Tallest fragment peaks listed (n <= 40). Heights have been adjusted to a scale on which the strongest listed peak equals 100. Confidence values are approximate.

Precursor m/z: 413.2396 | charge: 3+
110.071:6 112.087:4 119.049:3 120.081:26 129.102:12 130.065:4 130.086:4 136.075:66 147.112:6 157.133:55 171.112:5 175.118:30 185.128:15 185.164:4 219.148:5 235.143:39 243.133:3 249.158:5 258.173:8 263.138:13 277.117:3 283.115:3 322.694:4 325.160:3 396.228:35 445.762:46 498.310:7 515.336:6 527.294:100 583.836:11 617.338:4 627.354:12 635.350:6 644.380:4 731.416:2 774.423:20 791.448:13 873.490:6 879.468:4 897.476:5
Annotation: y1 +R (175.118), y4 +ALR (515.336), y4^2 (258.173), y5 +E (644.380), y5^2 (322.694), y6 +F (791.448), y6^2 (396.228), y7^2 +V (445.762), y8^2 +Y (527.294), y9^2 +L (583.836), b2 +AL (185.128), y4-NH3 (498.310), y5-NH3 (627.354), y6-NH3 (774.423), y7-NH3 (873.490), a2 (157.133), int(YV-CO) (235.143), int(YV) (263.138), int(FE) (277.117), imm. R-NH3 (112.087), imm. F (120.081), imm. Y (136.075)
Hits:
- ALYVFEALRR (prob. 0.99)
Elemental formula: C58H92N16O14 | Share of listed intensity explained: 86% | Cleavages seen: 7 of 9 | Order not shown by the fragments: A7-R9

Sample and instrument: Sample details: organism: microbial mat metagenome (Epsilon- and Gammaproteobacteria); material: filamentous microbial biofilm; setting: shallow-water marine gas vent, about 3 m depth; extract: total protein, Laemmli buffer and urea, in-gel trypsin digest; method: label-free nanoLC-MS/MS, C18, Q Exactive HF, data-dependent acquisition. The digest was prepared with trypsin.